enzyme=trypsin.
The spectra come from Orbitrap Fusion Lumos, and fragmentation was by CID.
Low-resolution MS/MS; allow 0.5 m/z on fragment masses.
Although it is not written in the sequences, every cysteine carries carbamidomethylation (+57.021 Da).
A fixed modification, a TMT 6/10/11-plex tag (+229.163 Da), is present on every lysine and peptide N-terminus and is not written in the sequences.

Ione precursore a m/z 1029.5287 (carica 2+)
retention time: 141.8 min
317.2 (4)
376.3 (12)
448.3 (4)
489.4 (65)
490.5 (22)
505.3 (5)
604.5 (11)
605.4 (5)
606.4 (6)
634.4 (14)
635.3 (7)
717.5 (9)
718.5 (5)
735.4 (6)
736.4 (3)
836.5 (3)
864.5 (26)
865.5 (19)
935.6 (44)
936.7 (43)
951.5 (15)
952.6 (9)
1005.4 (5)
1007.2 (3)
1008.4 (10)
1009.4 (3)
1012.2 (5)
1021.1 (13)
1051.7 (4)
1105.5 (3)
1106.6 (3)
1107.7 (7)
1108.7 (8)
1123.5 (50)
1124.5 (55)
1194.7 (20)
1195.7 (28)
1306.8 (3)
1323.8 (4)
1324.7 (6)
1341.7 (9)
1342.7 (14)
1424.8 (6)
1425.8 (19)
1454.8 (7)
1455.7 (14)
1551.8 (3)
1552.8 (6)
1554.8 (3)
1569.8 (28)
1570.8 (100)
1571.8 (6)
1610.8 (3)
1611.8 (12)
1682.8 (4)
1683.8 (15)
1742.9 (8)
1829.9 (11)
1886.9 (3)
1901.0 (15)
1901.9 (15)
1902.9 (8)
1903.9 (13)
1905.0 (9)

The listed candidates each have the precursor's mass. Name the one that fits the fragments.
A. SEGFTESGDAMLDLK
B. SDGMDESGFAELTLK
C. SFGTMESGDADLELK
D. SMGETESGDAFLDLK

D. Match counts for b and y ions: 9 for A, 12 for B, 6 for C and 23 for D.

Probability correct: 99%
Identified fragments: y2 = 489.4, b9 = 1123.5, y6 = 935.6, b13 = 1569.8, b6 or y5 = 864.5, y2 M+1 = 490.5, y9 = 1194.7, b7 = 951.5, b4 = 634.4, y1 = 376.3, y3 = 604.5, b8 = 1008.4, b11 = 1341.7, b7 M+1 = 952.6, y4 = 717.5, y8 = 1107.7, b12 = 1454.8, b4 M+1 = 635.3, y11 = 1424.8, b13-NH3 = 1552.8, a4 = 606.4, b5 = 735.4, y3 M+1 = 605.4, y4 M+1 = 718.5, b3 = 505.3, b2 = 448.3, b14 = 1682.8, y10 = 1323.8, b1 = 317.2, a6 = 836.5, y13 = 1610.8, b5 M+1 = 736.4, b13-H2O = 1551.8, b8 M+1 = 1009.4, y10-NH3 = 1306.8, b9-H2O = 1105.5